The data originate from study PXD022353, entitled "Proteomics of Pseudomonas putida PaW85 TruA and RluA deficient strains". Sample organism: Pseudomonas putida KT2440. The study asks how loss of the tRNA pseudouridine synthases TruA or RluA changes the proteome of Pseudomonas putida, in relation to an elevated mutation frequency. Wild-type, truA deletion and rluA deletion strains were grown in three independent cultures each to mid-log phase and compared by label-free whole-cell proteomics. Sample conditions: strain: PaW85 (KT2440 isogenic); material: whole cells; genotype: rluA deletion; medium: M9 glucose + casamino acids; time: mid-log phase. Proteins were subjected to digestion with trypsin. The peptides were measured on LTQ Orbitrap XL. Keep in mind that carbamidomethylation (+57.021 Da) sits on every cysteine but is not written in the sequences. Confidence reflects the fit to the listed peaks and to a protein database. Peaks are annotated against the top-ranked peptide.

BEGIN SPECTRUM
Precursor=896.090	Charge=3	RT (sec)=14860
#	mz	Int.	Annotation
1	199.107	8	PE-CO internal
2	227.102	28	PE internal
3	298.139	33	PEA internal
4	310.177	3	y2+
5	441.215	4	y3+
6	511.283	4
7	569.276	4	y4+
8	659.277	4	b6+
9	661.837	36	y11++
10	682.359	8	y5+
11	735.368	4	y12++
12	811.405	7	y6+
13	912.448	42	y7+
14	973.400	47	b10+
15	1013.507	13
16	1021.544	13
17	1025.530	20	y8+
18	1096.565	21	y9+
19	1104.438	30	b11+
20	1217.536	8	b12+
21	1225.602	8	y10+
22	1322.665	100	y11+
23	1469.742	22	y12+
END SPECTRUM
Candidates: {"AQACVEAGADMIFPEAITELQMYK": "high, 99%"}
Modified residues: only the fixed ones
Elemental formula: C117H184N28O38S3
Share of listed intensity explained: 94%
Backbone bonds with an ion: 14 of 23
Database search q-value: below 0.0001
Source protein: 2-methylisocitrate lyase (prpB, Q88KF6)
Taxon: Pseudomonas putida
Stretches of unproven order: A1-E6, A7-D10, Y23-K24